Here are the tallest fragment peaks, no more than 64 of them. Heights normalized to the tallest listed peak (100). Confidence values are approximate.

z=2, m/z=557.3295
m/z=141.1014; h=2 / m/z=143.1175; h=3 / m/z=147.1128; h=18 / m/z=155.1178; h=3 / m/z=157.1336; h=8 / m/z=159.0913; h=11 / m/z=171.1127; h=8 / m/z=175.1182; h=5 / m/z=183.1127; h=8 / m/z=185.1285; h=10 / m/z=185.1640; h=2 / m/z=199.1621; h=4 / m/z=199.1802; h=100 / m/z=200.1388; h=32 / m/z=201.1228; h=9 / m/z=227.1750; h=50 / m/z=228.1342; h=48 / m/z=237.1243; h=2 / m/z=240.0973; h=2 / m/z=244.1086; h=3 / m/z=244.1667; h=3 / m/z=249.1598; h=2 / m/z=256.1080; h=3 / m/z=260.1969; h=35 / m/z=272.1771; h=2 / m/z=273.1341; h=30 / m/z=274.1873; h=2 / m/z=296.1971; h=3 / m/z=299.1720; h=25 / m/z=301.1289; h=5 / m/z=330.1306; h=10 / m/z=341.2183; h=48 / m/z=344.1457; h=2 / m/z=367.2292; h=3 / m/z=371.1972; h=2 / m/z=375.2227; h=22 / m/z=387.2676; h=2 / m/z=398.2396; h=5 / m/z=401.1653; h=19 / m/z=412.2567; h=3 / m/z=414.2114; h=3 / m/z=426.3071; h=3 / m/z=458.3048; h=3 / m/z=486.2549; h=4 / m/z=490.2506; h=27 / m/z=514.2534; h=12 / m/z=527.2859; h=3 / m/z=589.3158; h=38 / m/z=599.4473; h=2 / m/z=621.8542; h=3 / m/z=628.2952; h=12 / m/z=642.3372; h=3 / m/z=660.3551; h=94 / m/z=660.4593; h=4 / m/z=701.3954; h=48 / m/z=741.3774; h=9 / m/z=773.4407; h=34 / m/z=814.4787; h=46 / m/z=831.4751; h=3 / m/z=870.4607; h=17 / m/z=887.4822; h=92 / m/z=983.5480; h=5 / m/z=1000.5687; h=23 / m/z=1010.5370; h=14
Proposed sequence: ILNIAVDDLK
Certainty: 0.99
Formula: C50H88N12O16; Calculated mass: 1112.6441 Da; Precursor error: +0.3 ppm; Intensity explained: 73%; Backbone bonds with an ion: 9 of 9; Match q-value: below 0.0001; Protein match: Lytic murein transglycosylase (B9G79_12350, A0A1Z3NA02); Position in protein: 512-521; Stretches of unproven order: none
Fragment matches:
m/z=141.1014; h=2; assignment=unassigned / m/z=143.1175; h=3; assignment=int AV-CO / m/z=147.1128; h=18; assignment=y(1) / m/z=155.1178; h=3; assignment=unassigned / m/z=157.1336; h=8; assignment=int IA-CO / m/z=159.0913; h=11; assignment=unassigned / m/z=171.1127; h=8; assignment=int AV / m/z=175.1182; h=5; assignment=unassigned / m/z=183.1127; h=8; assignment=unassigned / m/z=185.1285; h=10; assignment=int IA / m/z=185.1640; h=2; assignment=unassigned / m/z=199.1621; h=4; assignment=unassigned / m/z=199.1802; h=100; assignment=a(2) / m/z=200.1388; h=32; assignment=int LN-CO / m/z=201.1228; h=9; assignment=unassigned / m/z=227.1750; h=50; assignment=b(2) / m/z=228.1342; h=48; assignment=int LN / m/z=237.1243; h=2; assignment=unassigned / m/z=240.0973; h=2; assignment=unassigned / m/z=244.1086; h=3; assignment=unassigned / m/z=244.1667; h=3; assignment=unassigned / m/z=249.1598; h=2; assignment=unassigned / m/z=256.1080; h=3; assignment=unassigned / m/z=260.1969; h=35; assignment=y(2) / m/z=272.1771; h=2; assignment=unassigned / m/z=273.1341; h=30; assignment=unassigned / m/z=274.1873; h=2; assignment=unassigned / m/z=296.1971; h=3; assignment=unassigned / m/z=299.1720; h=25; assignment=int NIA / m/z=301.1289; h=5; assignment=unassigned / m/z=330.1306; h=10; assignment=int VDD / m/z=341.2183; h=48; assignment=b(3) / m/z=344.1457; h=2; assignment=int DDL / m/z=367.2292; h=3; assignment=unassigned / m/z=371.1972; h=2; assignment=unassigned / m/z=375.2227; h=22; assignment=y(3) / m/z=387.2676; h=2; assignment=unassigned / m/z=398.2396; h=5; assignment=int NIAV / m/z=401.1653; h=19; assignment=int AVDD / m/z=412.2567; h=3; assignment=int LNIA / m/z=414.2114; h=3; assignment=unassigned / m/z=426.3071; h=3; assignment=unassigned / m/z=458.3048; h=3; assignment=unassigned / m/z=486.2549; h=4; assignment=unassigned / m/z=490.2506; h=27; assignment=y(4) / m/z=514.2534; h=12; assignment=unassigned / m/z=527.2859; h=3; assignment=unassigned / m/z=589.3158; h=38; assignment=y(5) / m/z=599.4473; h=2; assignment=unassigned / m/z=621.8542; h=3; assignment=unassigned / m/z=628.2952; h=12; assignment=unassigned / m/z=642.3372; h=3; assignment=unassigned / m/z=660.3551; h=94; assignment=y(6) / m/z=660.4593; h=4; assignment=unassigned / m/z=701.3954; h=48; assignment=unassigned / m/z=741.3774; h=9; assignment=unassigned / m/z=773.4407; h=34; assignment=y(7) / m/z=814.4787; h=46; assignment=unassigned / m/z=831.4751; h=3; assignment=unassigned / m/z=870.4607; h=17; assignment=y(8)-NH3 / m/z=887.4822; h=92; assignment=y(8) / m/z=983.5480; h=5; assignment=y(9)-NH3 / m/z=1000.5687; h=23; assignment=y(9) / m/z=1010.5370; h=14; assignment=unassigned

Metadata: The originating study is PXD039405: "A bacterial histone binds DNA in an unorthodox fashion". Recorded for this sample: organism: Bdellovibrio bacteriovorus; material: cells; extract: whole cell extract; method: Q Exactive, HCD, 120 min gradient. Digestion enzyme: trypsin. Tandem mass spectra were obtained by HCD.